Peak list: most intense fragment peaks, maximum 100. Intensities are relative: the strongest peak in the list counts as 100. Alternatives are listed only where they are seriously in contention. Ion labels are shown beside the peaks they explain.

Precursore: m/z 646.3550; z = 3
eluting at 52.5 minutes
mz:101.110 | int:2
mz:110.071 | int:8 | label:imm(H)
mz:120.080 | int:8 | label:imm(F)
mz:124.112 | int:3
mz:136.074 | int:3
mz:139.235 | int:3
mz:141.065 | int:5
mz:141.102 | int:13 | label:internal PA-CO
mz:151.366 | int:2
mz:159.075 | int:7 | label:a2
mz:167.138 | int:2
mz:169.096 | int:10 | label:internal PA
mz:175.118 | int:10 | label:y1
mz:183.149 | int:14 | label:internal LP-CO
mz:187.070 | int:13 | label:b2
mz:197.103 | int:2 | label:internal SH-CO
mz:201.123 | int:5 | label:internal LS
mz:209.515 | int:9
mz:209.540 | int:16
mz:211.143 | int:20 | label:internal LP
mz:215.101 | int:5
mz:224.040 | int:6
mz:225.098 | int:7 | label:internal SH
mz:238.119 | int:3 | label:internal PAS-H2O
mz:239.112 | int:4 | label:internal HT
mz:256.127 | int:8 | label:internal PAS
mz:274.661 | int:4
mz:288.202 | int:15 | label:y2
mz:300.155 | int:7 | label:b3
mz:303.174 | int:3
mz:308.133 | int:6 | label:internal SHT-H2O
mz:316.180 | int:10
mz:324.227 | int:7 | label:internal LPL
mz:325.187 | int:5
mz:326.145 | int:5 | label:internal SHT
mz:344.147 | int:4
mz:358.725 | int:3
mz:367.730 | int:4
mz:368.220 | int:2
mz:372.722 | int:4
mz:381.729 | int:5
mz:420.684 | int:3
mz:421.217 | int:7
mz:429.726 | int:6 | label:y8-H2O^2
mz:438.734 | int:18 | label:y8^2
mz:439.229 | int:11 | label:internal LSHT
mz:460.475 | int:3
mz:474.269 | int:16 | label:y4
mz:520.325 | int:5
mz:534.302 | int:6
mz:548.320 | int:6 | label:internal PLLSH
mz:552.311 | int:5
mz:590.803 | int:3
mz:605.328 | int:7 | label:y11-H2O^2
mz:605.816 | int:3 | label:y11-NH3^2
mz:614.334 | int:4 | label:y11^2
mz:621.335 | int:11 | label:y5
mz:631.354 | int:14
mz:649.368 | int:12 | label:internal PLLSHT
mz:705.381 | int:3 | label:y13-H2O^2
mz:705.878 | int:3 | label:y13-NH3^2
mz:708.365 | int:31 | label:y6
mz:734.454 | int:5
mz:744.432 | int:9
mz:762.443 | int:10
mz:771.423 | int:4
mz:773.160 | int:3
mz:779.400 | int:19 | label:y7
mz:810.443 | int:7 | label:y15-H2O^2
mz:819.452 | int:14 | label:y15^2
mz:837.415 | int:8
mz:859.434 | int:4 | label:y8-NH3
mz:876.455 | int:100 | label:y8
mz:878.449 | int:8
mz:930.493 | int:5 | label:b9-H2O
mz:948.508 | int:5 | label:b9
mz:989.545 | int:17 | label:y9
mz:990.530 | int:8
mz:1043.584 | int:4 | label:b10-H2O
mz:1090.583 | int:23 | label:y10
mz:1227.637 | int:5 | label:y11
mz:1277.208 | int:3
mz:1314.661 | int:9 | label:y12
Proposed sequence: ADLPLLSHTLPASFGELR
Reliability: confident
Next best: -
Formula: C88H141N23O26
Intensity explained: 72%
Backbone bonds with an ion: 13 of 17
Order taken from the database: A1-D2, P4-L6, G15-E16

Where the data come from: Cleaved with trypsin. The measurements were made on Q Exactive HF.